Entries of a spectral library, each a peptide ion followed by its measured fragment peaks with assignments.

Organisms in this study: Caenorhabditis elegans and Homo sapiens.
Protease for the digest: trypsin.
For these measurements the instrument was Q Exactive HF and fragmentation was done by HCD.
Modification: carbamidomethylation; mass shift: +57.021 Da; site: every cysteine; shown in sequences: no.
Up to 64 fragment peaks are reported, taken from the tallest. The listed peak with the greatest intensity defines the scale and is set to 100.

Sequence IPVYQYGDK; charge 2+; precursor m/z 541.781
84.045  10 [Q-NH3 immonium];
84.081  23 [K-NH3 immonium];
86.097  100 [L/I immonium];
101.071  14 [Q immonium];
102.055  14;
104.053  8;
110.072  35;
120.081  32;
128.071  9;
129.102  34 [y1-H2O];
130.087  21 [y1-NH3];
136.076  51 [Y immonium];
140.071  10;
143.082  7;
143.118  8;
147.113  41 [y1];
156.076  6;
157.096  5;
157.133  7;
159.076  6;
168.065  11;
169.134  59;
175.119  15;
183.113  8;
183.149  10 [a2];
185.092  16;
185.165  5;
187.144  7;
197.129  28;
199.180  9;
201.123  15;
203.103  64;
211.144  11 [b2];
217.137  11;
229.118  13;
231.097  45;
243.095  8;
244.165  9;
259.092  6;
260.197  11;
283.144  15;
292.129  14;
310.176  6;
319.161  10 [y3];
330.127  10;
331.236  9;
358.161  5;
409.294  11;
416.250  12;
482.225  21 [y4];
485.237  19 [y8²⁺];
488.242  8;
494.297  6;
592.267  7 [y5-H2O];
593.258  7 [y5-NH3];
610.286  9 [y5];
623.339  8;
640.343  6;
727.379  6;
752.386  11;
773.349  42 [y6];
851.457  14;
872.417  16 [y7];
969.462  10 [y8]
Confidence: 99%

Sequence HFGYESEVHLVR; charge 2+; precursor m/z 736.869
102.055  10 [E immonium];
110.072  100 [H immonium];
120.081  18 [F immonium];
127.039  4;
127.087  6;
129.066  7;
129.102  13;
130.086  9;
136.076  24 [Y immonium];
138.066  8;
145.049  6;
147.113  15;
155.081  6;
169.134  6;
173.128  6;
175.119  22 [y1];
183.149  10;
197.128  7;
199.180  4;
201.087  6;
201.124  4;
211.144  8;
212.118  8;
214.155  5;
215.138  4;
229.082  9;
233.129  5;
240.098  10;
242.150  6;
244.166  4;
248.161  5;
257.140  65 [a2];
258.110  6;
283.143  6;
285.135  61 [b2];
324.147  12 [b3-H2O];
338.134  4;
342.157  6 [b3];
345.213  7;
351.128  4;
368.156  17;
374.206  4;
386.166  4;
387.272  5 [y3];
477.225  4;
481.242  6;
524.337  5 [y4];
544.299  5;
616.262  5 [b5-H2O];
623.394  7 [y5];
634.260  5 [b5];
635.338  5;
715.333  7;
716.324  4;
719.369  4;
727.853  6 [precursor-H2O²⁺];
763.395  6;
839.479  14 [y7];
876.474  10;
968.514  11 [y8];
975.548  11;
1131.567  9 [y9];
1188.601  55 [y10];
1335.662  26 [y11]
Confidence: 99%

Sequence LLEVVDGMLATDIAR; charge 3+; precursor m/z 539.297
120.081  61;
129.103  30;
130.065  12;
130.087  21;
136.076  27;
141.103  12;
147.113  27;
155.002  11;
157.134  14 [int. LA-CO];
171.077  10;
171.148  14;
173.092  16 [int. AT];
173.129  11;
175.119  45 [y1];
183.114  14;
183.149  11;
185.128  15 [int. LA];
185.164  11;
197.129  18;
199.181  81 [a2];
201.123  41 [int. EV-CO];
212.104  30;
215.140  17 [int. LE-CO];
227.176  41 [b2];
229.119  16 [int. EV];
233.164  11;
243.134  23 [int. LE];
244.130  9;
245.078  10;
272.123  11 [int. VDG];
286.140  10;
288.118  16 [int. ATD];
302.719  28;
304.096  15 [int. DGM];
325.190  14;
342.203  16 [int. LEV];
356.218  22 [b3];
359.239  61 [y3];
381.216  16;
394.234  16;
411.586  11;
455.288  17 [b4];
474.266  36 [y4];
502.335  20;
575.315  98 [y5];
585.291  14;
628.345  21 [y6-H2O];
646.353  100 [y6];
647.610  10;
658.232  16;
658.343  27;
726.401  17 [b7];
758.378  12;
759.431  39 [y7];
930.561  19;
1044.528  16 [y10-H2O];
1609.921  12
Confidence: 99%

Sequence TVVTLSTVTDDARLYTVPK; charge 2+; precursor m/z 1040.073
147.113  16 [y1];
173.129  41 [a2];
175.119  8;
183.113  4 [b2-H2O];
187.145  6 [int. TL-CO];
201.123  81 [b2];
215.139  5 [int. TL];
226.156  18 [y2-H2O];
244.166  100 [y2];
255.170  3;
282.181  5 [b3-H2O];
284.161  6 [int. TLS-H2O];
296.195  7;
298.175  3 [int. TVP];
300.192  23 [b3];
302.170  4 [int. TLS];
343.234  6 [y3];
365.217  3;
379.234  4;
383.229  26 [b4-H2O];
385.208  4;
397.245  10;
401.239  23 [b4];
444.284  3 [y4];
466.265  4;
478.304  6;
484.277  5;
496.315  13 [b5-H2O];
514.321  5 [b5];
565.338  3;
583.345  4 [b6-H2O];
666.387  6;
890.473  4 [y16²⁺];
940.007  4 [y17²⁺];
947.572  21 [y8];
948.564  6;
976.486  3;
1062.601  10 [y9];
1063.587  4;
1177.610  5 [y10];
1223.584  3;
1278.667  28 [y11];
1322.644  5;
1359.703  3 [b13];
1377.737  17 [y12];
1435.738  4;
1437.708  5;
1478.781  19 [y13];
1536.778  4;
1537.764  4;
1547.790  4 [y14-H2O];
1565.816  38 [y14];
1567.790  3;
1635.836  6 [b15];
1678.910  11 [y15];
1736.931  7 [b16];
1737.894  6;
1779.947  14 [y16];
1791.941  4;
1792.922  4;
1807.991  21;
1808.963  12;
1835.982  18 [b17];
1879.007  4 [y17]
Confidence: 99%

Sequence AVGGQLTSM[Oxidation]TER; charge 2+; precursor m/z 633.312
101.071  22 [Q immonium];
102.055  7 [E immonium];
110.072  12;
112.087  4 [R-NH3 immonium];
115.050  9 [int. GG];
120.081  11;
126.055  5;
129.066  4;
129.103  24 [int. VG-CO];
130.087  14;
132.077  8;
136.076  16;
143.118  100 [a2];
147.113  25;
157.061  5;
157.097  5 [int. VG];
157.134  4;
171.113  37 [b2];
175.119  38 [y1];
183.112  4;
185.128  4;
185.165  4;
186.087  10 [int. GQ];
201.123  4;
214.118  4 [int. VGG];
215.140  5 [int. LT];
218.150  5;
228.134  9 [b3];
234.145  4;
243.109  31 [int. GGQ];
244.092  4;
248.159  11;
276.158  4;
285.157  4 [b4];
304.160  5 [y2];
311.172  5;
314.143  7;
337.151  18;
368.190  5;
405.212  8 [y3];
456.230  4;
482.231  6 [y8-H2O²⁺];
484.208  4;
514.264  8;
557.309  5;
567.360  10;
574.324  4;
575.282  9;
639.275  15 [y5];
673.397  5;
674.400  9;
676.327  28 [y6-CH4SO];
686.324  12;
740.326  40 [y6];
789.415  23;
799.398  8;
853.408  24 [y7];
912.484  4;
917.467  6 [y8-CH4SO];
974.489  7 [y9-CH4SO];
981.465  4 [y8];
1031.514  43 [y10-CH4SO];
1038.473  5 [y9];
1095.508  32 [y10]
Confidence: 99%